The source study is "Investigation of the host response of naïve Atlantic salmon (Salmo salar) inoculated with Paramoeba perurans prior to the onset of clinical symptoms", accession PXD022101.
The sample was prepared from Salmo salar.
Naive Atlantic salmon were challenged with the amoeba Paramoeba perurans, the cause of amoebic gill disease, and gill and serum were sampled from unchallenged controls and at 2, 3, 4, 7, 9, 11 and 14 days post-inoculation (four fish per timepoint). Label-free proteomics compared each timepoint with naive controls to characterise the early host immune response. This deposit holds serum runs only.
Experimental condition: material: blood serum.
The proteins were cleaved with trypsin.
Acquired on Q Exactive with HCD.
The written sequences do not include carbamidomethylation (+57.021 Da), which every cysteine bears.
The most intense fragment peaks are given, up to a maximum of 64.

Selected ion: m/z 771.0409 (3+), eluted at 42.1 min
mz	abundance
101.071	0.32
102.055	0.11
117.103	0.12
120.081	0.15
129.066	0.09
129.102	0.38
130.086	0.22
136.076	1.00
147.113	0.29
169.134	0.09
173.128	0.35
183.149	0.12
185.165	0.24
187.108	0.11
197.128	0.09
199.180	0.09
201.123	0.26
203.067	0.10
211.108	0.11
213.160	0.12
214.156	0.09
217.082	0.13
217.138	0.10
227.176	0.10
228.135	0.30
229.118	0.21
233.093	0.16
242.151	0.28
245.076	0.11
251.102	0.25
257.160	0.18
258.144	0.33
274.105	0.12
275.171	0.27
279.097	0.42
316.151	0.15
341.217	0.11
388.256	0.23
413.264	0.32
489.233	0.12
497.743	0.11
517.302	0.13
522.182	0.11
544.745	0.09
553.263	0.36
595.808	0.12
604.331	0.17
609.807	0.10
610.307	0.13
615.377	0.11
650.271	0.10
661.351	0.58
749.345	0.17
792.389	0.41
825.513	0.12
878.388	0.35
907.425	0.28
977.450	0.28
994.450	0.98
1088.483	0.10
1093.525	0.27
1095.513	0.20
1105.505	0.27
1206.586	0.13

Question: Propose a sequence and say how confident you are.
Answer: YDENKVEVQLVSDMGSEIQK
Confidence: 99%

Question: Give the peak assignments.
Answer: 147.11 -> y1, 275.17 -> y2, 388.26 -> y3, 517.30 -> y4, 604.33 -> y5, 661.35 -> y6, 792.39 -> y7, 907.43 -> y8, 994.45 -> y9, 1093.53 -> y10, 1206.59 -> y11, 279.10 -> b2, 522.18 -> b4, 650.27 -> b5, 749.35 -> b6, 878.39 -> b7, 977.45 -> b8, 489.23 -> b8++, 1105.51 -> b9, 553.26 -> b9++, 609.81 -> b10++, 129.10 -> y1-H2O, 130.09 -> y1-NH3, 257.16 -> y2-H2O, 258.14 -> y2-NH3, 1088.48 -> b9-NH3, 544.75 -> b9-NH3++, 251.10 -> a2, 185.17 -> int LV-CO, 187.11 -> int VS, 201.12 -> int VE-CO, 203.07 -> int SD, 211.11 -> int VE-H2O, 213.16 -> int LV, 214.16 -> int QL-CO, 217.08 -> int SE, 228.14 -> int VQ, 229.12 -> int VE, 242.15 -> int QL, 245.08 -> int DE, 274.11 -> int GSE, 341.22 -> int VQL, 101.07 -> Q immonium, 102.06 -> E immonium, 136.08 -> Y immonium, 610.31 -> b10++ isotope

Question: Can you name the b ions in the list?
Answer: b2, b4, b5, b6, b7, b8, b9 and b10.